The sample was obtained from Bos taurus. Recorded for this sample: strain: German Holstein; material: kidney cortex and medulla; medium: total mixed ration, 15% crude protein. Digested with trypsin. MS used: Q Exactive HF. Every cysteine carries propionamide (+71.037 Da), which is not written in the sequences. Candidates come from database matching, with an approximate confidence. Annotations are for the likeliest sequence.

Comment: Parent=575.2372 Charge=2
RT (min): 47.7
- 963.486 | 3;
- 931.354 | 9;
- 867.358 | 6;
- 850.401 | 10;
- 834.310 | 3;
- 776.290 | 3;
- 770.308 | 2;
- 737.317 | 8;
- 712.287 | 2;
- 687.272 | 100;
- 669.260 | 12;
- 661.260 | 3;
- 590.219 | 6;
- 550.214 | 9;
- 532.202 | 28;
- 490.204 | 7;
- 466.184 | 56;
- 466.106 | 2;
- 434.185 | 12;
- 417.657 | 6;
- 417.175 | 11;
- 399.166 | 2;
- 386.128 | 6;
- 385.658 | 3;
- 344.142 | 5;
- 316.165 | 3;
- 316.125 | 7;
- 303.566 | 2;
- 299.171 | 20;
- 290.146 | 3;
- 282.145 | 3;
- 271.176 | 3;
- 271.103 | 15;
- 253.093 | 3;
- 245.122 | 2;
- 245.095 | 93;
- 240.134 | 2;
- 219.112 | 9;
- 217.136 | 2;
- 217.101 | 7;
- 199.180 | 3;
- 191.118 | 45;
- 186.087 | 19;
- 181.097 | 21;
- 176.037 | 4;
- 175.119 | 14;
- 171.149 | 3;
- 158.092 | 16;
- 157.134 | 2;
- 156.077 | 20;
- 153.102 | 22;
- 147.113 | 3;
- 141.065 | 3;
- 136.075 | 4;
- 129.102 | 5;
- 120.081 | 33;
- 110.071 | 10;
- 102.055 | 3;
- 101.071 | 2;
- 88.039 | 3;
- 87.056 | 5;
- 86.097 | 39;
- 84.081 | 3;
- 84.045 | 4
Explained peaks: 88.04 imm. D | 110.07 imm. H | 120.08 imm. F | 156.08 y1 | 191.12 a2 | 217.10 int PM(+15.99)-CO | 219.11 b2 | 245.10 int PM(+15.99) | 253.09 y2-H2O | 271.10 y2 | 316.17 b3 | 344.14 y6^2 | 385.66 y7-CH4SO^2 | 386.13 y3 | 399.17 int PM(+15.99)PG | 417.18 int PGFD | 417.66 y7^2 | 434.19 y8-CH4SO^2 | 466.18 y8^2 | 532.20 int PGFDD | 590.22 y5 | 661.26 int PM(+15.99)PGFD | 669.26 y6-H2O | 687.27 y6 | 770.31 y7-CH4SO | 834.31 y7 | 867.36 y8-CH4SO | 931.35 y8
Interpretation: AFPM(+15.99)PGFDDH
Probability: 99%
Modifications: oxidation on M4; Formula: C52H68N12O16S; Precursor error: +0.1 ppm; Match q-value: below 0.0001; Source protein: Serine hydroxymethyltransferase, mitochondrial (SHMT2, Q3SZ20); Residues: 495-504; Protein's organism: Bos taurus; Neutral mass: 1148.460 Da; Order not fixed by the main ion series: A1-F2, G6-F7